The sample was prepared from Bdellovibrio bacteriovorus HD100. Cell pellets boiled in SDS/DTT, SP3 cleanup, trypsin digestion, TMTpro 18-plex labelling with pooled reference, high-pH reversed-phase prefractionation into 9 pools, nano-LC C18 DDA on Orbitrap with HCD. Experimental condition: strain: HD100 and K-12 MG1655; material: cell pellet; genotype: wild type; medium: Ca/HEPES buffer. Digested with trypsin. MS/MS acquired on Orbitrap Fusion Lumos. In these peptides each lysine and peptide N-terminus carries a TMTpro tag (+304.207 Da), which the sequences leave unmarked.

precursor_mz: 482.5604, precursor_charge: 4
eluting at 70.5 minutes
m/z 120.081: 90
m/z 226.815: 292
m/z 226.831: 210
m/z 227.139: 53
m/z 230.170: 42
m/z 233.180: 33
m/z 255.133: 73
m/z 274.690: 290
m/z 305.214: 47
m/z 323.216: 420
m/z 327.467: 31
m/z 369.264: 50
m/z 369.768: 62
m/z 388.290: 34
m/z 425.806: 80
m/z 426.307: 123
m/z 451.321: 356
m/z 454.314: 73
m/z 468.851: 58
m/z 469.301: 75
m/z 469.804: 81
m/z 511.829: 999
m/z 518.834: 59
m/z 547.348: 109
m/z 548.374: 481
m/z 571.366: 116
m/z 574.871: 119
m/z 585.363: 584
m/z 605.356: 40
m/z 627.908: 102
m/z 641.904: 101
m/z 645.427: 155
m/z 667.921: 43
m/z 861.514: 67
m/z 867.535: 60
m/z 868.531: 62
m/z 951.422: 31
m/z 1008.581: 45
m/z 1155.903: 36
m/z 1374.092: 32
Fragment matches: {"y1": 451.321, "y2": 548.374, "y2^2": 274.690, "y3": 645.427, "y3^2": 323.216, "b1^2": 369.264, "b3^2": 454.314, "b4^2": 511.829, "b5^2": 585.363, "b6^2": 641.904, "imm F": 120.081, "tag ion": 305.214}
Suggested sequence: KGLDFIPPK
Posterior probability: 0.99
Modifications: only the fixed ones; Precursor mass error: +0.0 ppm; Intensity explained: 63%; Backbone bonds with an ion: 7 of 8; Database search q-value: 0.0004; Species: Bdellovibrio bacteriovorus